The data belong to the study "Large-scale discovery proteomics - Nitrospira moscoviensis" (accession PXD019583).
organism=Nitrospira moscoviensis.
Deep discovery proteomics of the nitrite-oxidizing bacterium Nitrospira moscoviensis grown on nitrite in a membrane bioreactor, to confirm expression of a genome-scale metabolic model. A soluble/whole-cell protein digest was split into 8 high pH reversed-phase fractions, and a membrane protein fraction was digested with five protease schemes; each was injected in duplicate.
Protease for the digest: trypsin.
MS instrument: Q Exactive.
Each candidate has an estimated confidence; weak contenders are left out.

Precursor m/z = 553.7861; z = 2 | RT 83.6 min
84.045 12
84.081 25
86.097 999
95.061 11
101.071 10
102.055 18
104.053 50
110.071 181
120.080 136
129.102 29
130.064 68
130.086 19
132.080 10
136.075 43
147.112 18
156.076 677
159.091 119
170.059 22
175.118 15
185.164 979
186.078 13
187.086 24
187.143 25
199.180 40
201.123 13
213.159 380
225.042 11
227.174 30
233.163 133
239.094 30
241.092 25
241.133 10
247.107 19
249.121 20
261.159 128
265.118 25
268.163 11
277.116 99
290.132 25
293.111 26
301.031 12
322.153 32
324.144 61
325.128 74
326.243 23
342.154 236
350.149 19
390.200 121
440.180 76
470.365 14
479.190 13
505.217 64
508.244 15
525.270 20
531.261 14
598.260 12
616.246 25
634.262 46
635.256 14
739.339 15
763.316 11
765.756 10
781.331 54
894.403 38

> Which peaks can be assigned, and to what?
  84.045 immonium E-H2O
  86.097 immonium L/I
  102.055 immonium E
  110.071 immonium H
  120.080 immonium F
  136.075 immonium Y
  156.076 y(1)+
  159.091 immonium W
  185.164 a(2)+
  199.180 int(IL-CO)
  213.159 b(2)+
  227.174 int(IL)
  233.163 int(LF-CO)
  249.121 int(FE-CO)
  261.159 int(LF)
  265.118 int(EY-CO)
  277.116 int(FE)
  293.111 int(EY)
  322.153 int(YW-CO)
  324.144 y(2)-H2O+
  326.243 b(3)+
  342.154 y(2)+
  350.149 int(YW)
  390.200 int(LFE)
  440.180 int(FEY)
  479.190 int(EYW)
  505.217 y(3)+
  616.246 y(4)-H2O+
  634.262 y(4)+
  763.316 y(5)-H2O+
  781.331 y(5)+
  894.403 y(6)+

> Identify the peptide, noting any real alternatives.
VILFEYWH (prob. 0.99)

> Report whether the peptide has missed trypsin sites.
Count: 0.

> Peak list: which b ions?
b2 and b3.

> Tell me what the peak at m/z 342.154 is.
The ion y(2)+ accounts for m/z 342.154: the last 2 residues (WH), charge 1+.